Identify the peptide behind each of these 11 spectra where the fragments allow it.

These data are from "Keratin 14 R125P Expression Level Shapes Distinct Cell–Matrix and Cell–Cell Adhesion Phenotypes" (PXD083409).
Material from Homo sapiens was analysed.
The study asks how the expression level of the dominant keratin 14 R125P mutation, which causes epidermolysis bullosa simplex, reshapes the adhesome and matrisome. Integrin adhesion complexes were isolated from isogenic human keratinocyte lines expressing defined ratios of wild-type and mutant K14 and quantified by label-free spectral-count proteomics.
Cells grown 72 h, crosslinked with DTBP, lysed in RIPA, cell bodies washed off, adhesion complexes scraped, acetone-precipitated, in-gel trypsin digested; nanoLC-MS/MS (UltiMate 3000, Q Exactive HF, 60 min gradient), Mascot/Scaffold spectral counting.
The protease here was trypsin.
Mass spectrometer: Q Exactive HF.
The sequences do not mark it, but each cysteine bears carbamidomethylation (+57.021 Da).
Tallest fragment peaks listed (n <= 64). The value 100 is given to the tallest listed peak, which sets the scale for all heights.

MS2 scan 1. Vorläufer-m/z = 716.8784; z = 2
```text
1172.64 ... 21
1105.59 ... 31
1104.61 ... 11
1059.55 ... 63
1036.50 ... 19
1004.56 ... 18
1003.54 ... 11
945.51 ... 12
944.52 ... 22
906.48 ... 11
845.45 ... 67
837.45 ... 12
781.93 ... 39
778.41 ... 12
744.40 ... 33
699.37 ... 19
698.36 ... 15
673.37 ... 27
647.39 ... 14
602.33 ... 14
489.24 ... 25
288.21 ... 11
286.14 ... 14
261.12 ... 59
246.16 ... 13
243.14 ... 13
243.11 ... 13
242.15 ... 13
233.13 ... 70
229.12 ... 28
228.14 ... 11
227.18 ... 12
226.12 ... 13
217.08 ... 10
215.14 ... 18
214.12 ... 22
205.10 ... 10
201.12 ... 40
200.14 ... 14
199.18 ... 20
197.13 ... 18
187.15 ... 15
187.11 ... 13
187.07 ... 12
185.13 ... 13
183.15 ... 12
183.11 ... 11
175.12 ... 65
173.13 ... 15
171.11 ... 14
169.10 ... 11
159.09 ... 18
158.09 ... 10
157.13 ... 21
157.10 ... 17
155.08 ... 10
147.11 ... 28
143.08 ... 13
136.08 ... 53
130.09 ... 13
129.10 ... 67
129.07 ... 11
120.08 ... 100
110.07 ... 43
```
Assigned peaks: 175.12 y1 +R; 288.21 y2 +I; 602.33 y5 +AEN; 673.37 y6 +A; 744.40 y7 +A; 845.45 y8 +T; 944.52 y9 +V; 1059.55 y10 +D; 1172.64 y11 +I; 261.12 b2 +[Acetyl]-AF; 489.24 b4 +ID; 158.09 y1-NH3; 243.11 b2-H2O; 233.13 a2; 214.12 int AAA; 120.08 imm(F)
Plausible peptides:
- [Acetyl]-AFIDVTAAAENIR	moderate
Precursor neutral mass: 1431.742 Da

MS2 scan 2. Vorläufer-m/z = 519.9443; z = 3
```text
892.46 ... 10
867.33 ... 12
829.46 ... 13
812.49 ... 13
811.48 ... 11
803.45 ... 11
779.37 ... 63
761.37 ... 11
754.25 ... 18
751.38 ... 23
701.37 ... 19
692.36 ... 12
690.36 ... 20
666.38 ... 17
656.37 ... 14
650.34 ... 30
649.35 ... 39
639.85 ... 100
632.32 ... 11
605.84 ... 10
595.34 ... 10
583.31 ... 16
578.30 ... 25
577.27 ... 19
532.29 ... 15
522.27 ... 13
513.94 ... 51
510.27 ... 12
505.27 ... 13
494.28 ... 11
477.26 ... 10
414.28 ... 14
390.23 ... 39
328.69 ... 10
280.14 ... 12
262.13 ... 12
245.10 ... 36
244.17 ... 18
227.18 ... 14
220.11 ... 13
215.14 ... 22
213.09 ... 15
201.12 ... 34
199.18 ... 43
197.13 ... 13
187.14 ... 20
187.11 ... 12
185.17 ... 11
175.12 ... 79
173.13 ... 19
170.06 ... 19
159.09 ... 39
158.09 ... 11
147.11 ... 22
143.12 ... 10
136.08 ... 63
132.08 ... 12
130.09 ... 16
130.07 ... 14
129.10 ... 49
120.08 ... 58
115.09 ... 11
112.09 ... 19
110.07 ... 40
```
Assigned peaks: -
Plausible peptides: not identified
Precursor neutral mass: 1556.811 Da

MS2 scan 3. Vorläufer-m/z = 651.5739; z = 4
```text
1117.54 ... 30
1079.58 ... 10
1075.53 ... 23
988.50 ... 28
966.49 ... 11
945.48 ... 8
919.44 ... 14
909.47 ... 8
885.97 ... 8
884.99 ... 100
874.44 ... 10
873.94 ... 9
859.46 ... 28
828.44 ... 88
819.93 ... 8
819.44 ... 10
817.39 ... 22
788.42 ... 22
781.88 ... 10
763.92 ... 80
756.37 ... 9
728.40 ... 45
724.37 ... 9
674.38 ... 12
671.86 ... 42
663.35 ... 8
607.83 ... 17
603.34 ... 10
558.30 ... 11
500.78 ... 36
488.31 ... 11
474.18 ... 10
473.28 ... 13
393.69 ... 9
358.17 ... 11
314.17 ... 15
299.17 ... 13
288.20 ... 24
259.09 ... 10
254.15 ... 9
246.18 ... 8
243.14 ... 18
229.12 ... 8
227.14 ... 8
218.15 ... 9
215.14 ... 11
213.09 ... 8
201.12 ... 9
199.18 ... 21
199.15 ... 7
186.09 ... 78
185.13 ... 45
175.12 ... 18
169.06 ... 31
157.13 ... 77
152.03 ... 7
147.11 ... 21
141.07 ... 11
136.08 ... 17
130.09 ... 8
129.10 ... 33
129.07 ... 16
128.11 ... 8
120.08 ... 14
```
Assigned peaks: 147.11 y1 +K; 218.15 y2 +A; 724.37 y13++; 781.88 y14++ +D; 817.39 y15++ +A; 873.94 y16++ +I; 909.47 y17++ +A; 474.18 b4; 129.10 y1-H2O; 130.09 y1-NH3; 201.12 y2-NH3; 945.48 y9-NH3; 874.44 y16++ isotope
Plausible peptides:
- QCANLQAAIADAEQ[Deamidated]RGEMALKDAK	moderate
Precursor neutral mass: 2602.266 Da

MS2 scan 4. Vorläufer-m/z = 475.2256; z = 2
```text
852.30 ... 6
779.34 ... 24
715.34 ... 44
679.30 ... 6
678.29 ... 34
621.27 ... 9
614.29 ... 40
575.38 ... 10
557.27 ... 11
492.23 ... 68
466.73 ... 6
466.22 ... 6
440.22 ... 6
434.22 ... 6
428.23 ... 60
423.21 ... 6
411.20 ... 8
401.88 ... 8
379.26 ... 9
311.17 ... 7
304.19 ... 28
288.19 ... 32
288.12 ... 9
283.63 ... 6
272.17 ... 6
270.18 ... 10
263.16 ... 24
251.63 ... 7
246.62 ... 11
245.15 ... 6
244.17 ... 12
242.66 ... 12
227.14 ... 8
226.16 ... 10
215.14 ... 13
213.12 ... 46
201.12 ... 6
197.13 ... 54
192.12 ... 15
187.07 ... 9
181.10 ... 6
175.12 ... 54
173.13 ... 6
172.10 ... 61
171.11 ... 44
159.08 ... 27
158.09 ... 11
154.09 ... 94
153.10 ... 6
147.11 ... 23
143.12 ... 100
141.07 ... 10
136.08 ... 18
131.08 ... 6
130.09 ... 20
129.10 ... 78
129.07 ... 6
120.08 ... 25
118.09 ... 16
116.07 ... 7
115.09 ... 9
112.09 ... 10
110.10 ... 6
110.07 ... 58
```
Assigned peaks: 175.12 y1 +R; 492.23 y4 +PGM[Dioxidation]; 246.62 y4++; 621.27 y5 +E; 678.29 y6 +G; 779.34 y7 +T; 171.11 b2 +GL; 158.09 y1-NH3; 153.10 b2-H2O; 311.17 b4-H2O; 143.12 a2; 244.17 a3; 466.22 precursor-H2O++; 288.12 int TGE; 112.09 imm(R-NH3)
Plausible peptides:
- GLTGEPGM[Dioxidation]R	strong
Chemical formula: C37H64N12O15S; Calculated monoisotopic mass: 948.4335 Da; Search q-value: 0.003; Precursor neutral mass: 948.437 Da

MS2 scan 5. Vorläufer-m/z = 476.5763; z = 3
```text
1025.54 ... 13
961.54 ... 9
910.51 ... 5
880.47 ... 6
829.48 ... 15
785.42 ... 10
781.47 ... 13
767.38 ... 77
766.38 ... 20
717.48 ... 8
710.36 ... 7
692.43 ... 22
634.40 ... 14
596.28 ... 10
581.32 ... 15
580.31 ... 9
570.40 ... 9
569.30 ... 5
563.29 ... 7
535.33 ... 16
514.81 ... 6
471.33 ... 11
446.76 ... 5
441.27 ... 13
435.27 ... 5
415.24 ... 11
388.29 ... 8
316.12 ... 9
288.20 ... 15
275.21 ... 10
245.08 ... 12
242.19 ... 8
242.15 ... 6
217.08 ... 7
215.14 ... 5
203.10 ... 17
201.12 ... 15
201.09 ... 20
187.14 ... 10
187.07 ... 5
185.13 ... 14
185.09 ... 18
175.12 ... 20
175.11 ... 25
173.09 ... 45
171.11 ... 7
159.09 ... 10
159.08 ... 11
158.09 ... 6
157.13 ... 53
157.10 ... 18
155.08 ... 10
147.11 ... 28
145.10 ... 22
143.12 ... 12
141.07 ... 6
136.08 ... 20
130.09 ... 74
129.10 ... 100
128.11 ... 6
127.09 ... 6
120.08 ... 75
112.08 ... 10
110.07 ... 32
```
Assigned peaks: 147.11 y1 +K; 275.21 y2 +K; 388.29 y3 +L; 535.33 y4 +M[Oxidation]; 634.40 y5 +V; 781.47 y6 +F; 910.51 y7 +E; 1025.54 y8 +N[Deamidated]; 203.10 b2 +TT; 129.10 y1-H2O; 130.09 y1-NH3; 471.33 y4-CH4SO; 570.40 y5-CH4SO; 446.76 y7-H2O++; 961.54 y8-CH4SO; 185.09 b2-H2O; 175.11 a2; 316.12 int AEN[Deamidated]; 120.08 imm(F)
Plausible peptides:
- TTAEN[Deamidated]EFVM[Oxidation]LKK	very strong
Chemical formula: C62H102N14O22S; Calculated monoisotopic mass: 1426.7014 Da; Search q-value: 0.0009; Precursor neutral mass: 1426.707 Da

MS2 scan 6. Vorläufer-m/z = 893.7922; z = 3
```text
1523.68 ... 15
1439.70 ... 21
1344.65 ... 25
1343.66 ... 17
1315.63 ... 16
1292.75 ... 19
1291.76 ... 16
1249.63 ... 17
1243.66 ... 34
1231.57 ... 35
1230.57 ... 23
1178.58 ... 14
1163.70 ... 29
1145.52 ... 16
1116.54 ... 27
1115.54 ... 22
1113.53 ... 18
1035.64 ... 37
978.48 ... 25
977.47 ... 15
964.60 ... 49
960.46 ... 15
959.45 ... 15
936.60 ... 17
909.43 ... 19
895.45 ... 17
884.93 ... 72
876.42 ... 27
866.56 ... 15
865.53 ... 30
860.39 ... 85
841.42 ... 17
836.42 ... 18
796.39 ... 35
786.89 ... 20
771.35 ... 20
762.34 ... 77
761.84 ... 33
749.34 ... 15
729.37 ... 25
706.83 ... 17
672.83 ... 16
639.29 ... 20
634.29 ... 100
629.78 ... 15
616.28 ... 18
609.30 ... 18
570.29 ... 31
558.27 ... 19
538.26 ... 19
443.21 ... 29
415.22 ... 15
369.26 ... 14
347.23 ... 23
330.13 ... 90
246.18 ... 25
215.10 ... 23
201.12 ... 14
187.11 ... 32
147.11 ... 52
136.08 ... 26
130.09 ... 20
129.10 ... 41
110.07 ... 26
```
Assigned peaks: 147.11 y1 +K; 634.29 y5; 860.39 y7 +PE; 959.45 y8 +V; 1145.52 y10 +GE; 369.26 b3 +VLR; 865.53 b8; 964.60 b9 +V; 1035.64 b10 +A; 1163.70 b11 +Q; 1291.76 b12 +Q; 129.10 y1-H2O; 130.09 y1-NH3; 570.29 y5-CH4SO; 616.28 y5-H2O; 796.39 y7-CH4SO; 895.45 y8-CH4SO; 749.34 y13-H2O++; 936.60 a9; 960.46 y8 isotope
Plausible peptides:
- VLRPQVTAVAQQNQGEVPEPQDM[Oxidation]K with an M+1 precursor	moderate
- VLRPQVTAVAQQN[Deamidated]QGEVPEPQDM[Oxidation]K	very weak
- VLRPQVTAVAQQNQ[Deamidated]GEVPEPQDM[Oxidation]K	very weak
Precursor neutral mass: 2678.355 Da (M+1 peak)

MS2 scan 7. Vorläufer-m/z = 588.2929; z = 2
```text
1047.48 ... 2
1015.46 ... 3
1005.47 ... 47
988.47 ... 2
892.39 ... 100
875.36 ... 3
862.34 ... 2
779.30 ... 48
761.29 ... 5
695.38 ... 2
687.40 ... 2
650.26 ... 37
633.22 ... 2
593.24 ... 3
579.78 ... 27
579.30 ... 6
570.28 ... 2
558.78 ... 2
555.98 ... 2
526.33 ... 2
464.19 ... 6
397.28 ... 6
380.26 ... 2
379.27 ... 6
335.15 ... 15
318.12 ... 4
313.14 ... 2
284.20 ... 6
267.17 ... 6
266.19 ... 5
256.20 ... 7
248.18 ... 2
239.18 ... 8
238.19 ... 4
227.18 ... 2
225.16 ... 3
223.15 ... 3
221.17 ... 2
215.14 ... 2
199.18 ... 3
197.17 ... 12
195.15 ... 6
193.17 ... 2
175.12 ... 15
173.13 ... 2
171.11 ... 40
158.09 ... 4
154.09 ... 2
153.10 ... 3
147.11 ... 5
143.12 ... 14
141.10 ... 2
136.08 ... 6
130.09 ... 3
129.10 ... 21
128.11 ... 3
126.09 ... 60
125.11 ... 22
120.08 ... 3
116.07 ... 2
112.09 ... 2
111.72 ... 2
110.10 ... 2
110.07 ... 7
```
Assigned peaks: 175.12 y1 +R; 335.15 y2 +C; 464.19 y3 +E; 593.24 y4 +E; 650.26 y5 +G; 779.30 y6 +E; 892.39 y7 +L; 1005.47 y8 +L; 171.11 b1 +[Acetyl]-K; 284.20 b2 +L; 397.28 b3 +L; 526.33 b4 +E; 158.09 y1-NH3; 318.12 y2-NH3; 761.29 y6-H2O; 875.36 y7-NH3; 266.19 b2-H2O; 267.17 b2-NH3; 379.27 b3-H2O; 380.26 b3-NH3; 143.12 a1; 256.20 a2; 579.78 precursor-NH3++; 199.18 int LL-CO; 227.18 int LL; 112.09 imm(R-NH3)
Plausible peptides:
- [Acetyl]-KLLEGEECR	strong
Chemical formula: C48H82N14O18S; Calculated monoisotopic mass: 1174.5652 Da; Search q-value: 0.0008; Precursor neutral mass: 1174.571 Da

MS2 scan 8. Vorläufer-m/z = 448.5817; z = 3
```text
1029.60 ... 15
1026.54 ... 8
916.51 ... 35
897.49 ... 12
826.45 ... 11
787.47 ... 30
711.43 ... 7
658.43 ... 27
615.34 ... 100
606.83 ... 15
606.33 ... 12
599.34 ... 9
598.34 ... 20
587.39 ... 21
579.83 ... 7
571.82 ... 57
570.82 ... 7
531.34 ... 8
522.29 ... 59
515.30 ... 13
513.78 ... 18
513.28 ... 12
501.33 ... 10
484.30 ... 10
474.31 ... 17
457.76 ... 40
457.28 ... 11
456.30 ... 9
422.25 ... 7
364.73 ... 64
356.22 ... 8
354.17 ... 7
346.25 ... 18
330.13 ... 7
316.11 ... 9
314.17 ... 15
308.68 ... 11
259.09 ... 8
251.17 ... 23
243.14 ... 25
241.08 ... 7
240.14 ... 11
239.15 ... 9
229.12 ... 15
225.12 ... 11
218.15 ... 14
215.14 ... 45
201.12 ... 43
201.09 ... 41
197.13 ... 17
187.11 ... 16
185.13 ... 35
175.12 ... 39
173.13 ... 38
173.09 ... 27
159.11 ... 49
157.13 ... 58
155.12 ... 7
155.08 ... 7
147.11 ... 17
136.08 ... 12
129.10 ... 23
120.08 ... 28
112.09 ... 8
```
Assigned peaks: 175.12 y1 +R; 501.33 y4 +RGL; 251.17 y4++; 457.76 y7++ +REQ; 571.82 y9++ +DL; 201.09 b2 +EA; 316.11 b3 +D; 484.30 y4-NH3; 897.49 y7-NH3; 598.34 y10-H2O++; 173.09 a2; 112.09 imm(R-NH3)
Plausible peptides:
- EADLREQRGLR with an M+1 precursor	strong
Chemical formula: C54H95N21O19; Calculated monoisotopic mass: 1341.7113 Da; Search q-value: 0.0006; Precursor neutral mass: 1342.723 Da (M+1 peak)

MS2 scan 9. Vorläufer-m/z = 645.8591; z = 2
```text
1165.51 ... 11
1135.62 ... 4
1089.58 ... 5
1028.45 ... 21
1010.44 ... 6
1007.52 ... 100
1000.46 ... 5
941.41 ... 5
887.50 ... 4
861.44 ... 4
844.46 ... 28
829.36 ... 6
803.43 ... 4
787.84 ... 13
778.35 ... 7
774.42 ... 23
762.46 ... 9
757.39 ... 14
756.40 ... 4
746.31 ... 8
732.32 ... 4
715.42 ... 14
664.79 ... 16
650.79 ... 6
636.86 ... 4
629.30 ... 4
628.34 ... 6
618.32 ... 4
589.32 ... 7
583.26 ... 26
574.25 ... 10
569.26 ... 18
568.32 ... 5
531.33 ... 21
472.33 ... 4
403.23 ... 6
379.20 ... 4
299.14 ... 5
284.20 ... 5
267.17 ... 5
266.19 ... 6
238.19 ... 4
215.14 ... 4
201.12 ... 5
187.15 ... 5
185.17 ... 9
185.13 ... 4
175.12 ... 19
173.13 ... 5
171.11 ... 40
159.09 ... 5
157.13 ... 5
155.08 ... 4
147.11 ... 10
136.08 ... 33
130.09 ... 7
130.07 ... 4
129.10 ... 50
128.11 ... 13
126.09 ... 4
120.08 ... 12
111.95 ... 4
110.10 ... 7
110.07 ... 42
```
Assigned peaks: 175.12 y1 +R; 472.33 y4 +LAL; 715.42 y6 +NE; 844.46 y7 +E; 1007.52 y8 +Y; 1135.62 y9 +K; 568.32 y9++; 284.20 b2 +[Acetyl]-LK; 267.17 b2-NH3; 128.11 a1; 636.86 precursor-H2O++; 136.08 imm(Y)
Plausible peptides:
- [Acetyl]-LKYENELALR	moderate
Precursor neutral mass: 1289.704 Da

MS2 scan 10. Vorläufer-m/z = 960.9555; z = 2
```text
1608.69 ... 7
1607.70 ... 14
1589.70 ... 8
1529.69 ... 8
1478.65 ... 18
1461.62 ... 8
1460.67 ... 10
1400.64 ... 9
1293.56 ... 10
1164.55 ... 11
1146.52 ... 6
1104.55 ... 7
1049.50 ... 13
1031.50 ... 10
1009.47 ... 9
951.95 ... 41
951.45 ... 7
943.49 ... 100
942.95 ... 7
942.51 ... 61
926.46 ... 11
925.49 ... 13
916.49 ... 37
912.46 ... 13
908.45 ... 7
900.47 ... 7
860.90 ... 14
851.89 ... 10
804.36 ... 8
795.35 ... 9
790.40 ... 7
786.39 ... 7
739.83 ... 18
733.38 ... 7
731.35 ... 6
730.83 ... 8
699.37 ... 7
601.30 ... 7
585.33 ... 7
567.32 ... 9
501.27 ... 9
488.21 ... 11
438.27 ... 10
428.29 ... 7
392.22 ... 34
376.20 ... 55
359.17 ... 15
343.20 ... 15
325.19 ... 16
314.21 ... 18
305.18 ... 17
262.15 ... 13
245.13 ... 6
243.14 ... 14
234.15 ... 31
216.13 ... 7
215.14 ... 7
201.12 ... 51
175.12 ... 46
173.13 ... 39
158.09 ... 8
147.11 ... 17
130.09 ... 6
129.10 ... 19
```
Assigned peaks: -
Plausible peptides: no reliable match
Precursor neutral mass: 1919.896 Da

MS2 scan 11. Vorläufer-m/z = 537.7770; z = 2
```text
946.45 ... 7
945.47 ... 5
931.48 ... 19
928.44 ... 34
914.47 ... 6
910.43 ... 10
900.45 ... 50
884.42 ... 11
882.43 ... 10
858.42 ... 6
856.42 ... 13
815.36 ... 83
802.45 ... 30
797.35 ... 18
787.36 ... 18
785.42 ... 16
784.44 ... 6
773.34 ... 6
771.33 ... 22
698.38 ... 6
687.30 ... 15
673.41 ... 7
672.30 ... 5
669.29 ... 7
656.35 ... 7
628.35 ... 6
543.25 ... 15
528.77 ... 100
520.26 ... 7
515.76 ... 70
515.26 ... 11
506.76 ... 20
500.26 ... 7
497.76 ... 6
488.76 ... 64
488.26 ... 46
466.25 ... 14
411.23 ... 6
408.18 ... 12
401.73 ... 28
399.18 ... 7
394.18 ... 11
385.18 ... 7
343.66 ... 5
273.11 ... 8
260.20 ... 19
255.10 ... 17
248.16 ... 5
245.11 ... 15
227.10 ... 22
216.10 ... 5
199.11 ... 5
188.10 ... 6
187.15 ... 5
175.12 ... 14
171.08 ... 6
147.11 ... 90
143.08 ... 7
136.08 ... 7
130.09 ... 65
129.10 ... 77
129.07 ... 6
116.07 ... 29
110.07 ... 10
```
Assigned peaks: 147.11 y1 +K; 260.20 y2 +I; 802.45 y6; 401.73 y6++; 931.48 y7 +E; 466.25 y7++; 273.11 b2 +[Acetyl]-TE; 687.30 b5 +ERE; 815.36 b6 +Q; 408.18 b6++; 928.44 b7 +I; 129.10 y1-H2O; 130.09 y1-NH3; 784.44 y6-H2O; 785.42 y6-NH3; 914.47 y7-NH3; 255.10 b2-H2O; 669.29 b5-H2O; 797.35 b6-H2O; 399.18 b6-H2O++; 910.43 b7-H2O; 116.07 a1; 245.11 a2; 787.36 a6; 900.45 a7; 528.77 precursor-H2O++; 543.25 int EREQ
Plausible peptides:
- [Acetyl]-TEEREQIK	strong
Chemical formula: C44H75N13O18; Calculated monoisotopic mass: 1073.5353 Da; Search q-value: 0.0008; Precursor neutral mass: 1073.539 Da